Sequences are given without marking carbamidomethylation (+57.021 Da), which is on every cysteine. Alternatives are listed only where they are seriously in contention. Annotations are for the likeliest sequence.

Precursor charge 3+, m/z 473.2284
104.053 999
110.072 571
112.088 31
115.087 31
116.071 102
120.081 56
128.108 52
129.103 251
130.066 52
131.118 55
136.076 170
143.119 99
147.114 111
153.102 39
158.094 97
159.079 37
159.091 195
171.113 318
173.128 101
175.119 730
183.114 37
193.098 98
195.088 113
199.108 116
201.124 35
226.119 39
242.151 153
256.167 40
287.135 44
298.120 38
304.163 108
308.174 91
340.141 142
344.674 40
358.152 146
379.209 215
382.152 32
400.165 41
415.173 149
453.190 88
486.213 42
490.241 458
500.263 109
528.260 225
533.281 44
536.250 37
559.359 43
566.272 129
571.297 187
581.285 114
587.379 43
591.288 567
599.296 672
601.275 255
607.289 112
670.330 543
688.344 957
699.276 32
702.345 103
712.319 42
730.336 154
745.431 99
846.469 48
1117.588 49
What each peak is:
175.119,y(1)
304.163,y(2)
490.241,y(3)
591.288,y(4)
688.344,y(5)
344.674,y(5)^2+
358.152,b(3)
415.173,b(4)
528.260,b(5)
599.296,b(6)
730.336,b(7)
158.094,y(1)-NH3
287.135,y(2)-NH3
670.330,y(5)-H2O
340.141,b(3)-H2O
581.285,b(6)-H2O
712.319,b(7)-H2O
193.098,a(2)
500.263,a(5)
571.297,a(6)
702.345,a(7)
143.119,int GL-CO
171.113,int GL
195.088,int HG
199.108,int PT
242.151,int GLA
308.174,int HGL
379.209,int HGLA
104.053,imm M
110.072,imm H
112.088,imm R-NH3
136.076,imm Y
159.091,imm W
Peptide matches:
#1 GYHGLAMPTWER (confidence 99%)
PTMs: none | Calculated monoisotopic mass: 1416.6609 Da | Error: +1.8 ppm | Intensity explained: 80% | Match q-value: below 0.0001 | Precursor neutral mass: 1416.663 Da | Residues the ladder does not order: G1-H3
Apparently also in the isolation window: HFDPDSLAETMR (3+, m/z 473.55): b(3) 400.165, y(4) 536.250, y(5) 607.289, b(6) 699.276

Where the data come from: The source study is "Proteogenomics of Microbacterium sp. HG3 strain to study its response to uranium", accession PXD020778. The sample analysed here came from Microbacterium sp. The sample: strain: HG3. The enzyme used for digestion was trypsin. The experiment used Q Exactive HF as its mass spectrometer.